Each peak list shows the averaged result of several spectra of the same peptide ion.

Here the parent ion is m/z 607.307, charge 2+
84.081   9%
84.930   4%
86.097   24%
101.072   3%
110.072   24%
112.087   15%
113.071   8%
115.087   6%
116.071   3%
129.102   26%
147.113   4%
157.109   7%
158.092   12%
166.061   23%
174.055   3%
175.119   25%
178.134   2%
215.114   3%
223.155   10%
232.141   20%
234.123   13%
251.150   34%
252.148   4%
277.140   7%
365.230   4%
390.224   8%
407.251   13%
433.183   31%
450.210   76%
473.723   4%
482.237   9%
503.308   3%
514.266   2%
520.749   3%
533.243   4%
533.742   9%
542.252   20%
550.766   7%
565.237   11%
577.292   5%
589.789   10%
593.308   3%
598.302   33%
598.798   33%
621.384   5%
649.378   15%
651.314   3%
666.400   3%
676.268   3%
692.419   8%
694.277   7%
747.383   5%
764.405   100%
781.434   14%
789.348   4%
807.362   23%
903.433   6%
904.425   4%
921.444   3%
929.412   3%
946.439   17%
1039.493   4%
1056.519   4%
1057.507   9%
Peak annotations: [(86.097, "L/I immonium"), (110.072, "H immonium"), (112.087, "R-NH3 immonium"), (157.109, "y1-H2O"), (158.092, "y1-NH3"), (175.119, "y1"), (215.114, "y2-NH3"), (223.155, "a2"), (232.141, "y2"), (251.150, "b2"), (390.224, "b3-NH3"), (407.251, "b3"), (433.183, "y3-NH3"), (450.210, "y3"), (473.723, "y7-NH3++"), (482.237, "y7++"), (503.308, "b4-NH3"), (514.266, "internal-RLED"), (542.252, "y8-NH3++"), (550.766, "y8++"), (565.237, "y4"), (598.302, "p-H2O++"), (598.798, "p-NH3++"), (621.384, "a5"), (649.378, "b5"), (676.268, "y5-H2O"), (694.277, "y5"), (747.383, "b6-NH3"), (764.405, "b6"), (789.348, "y6-H2O"), (807.362, "y6"), (946.439, "y7-NH3"), (1039.493, "b8")]
Putative peptide: IHRLEDW[+31.9898]GR 99%
Mods: dioxidation on W7; Share of listed intensity explained: 74%; Bonds covered: 8 of 8; Protein match: Small ribosomal subunit protein bS6 (rpsF, P02358); Protein's organism: Escherichia coli; Order not fixed by the main ion series: none

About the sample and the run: Sampled organism(s): Escherichia coli. Ions fragmented via HCD.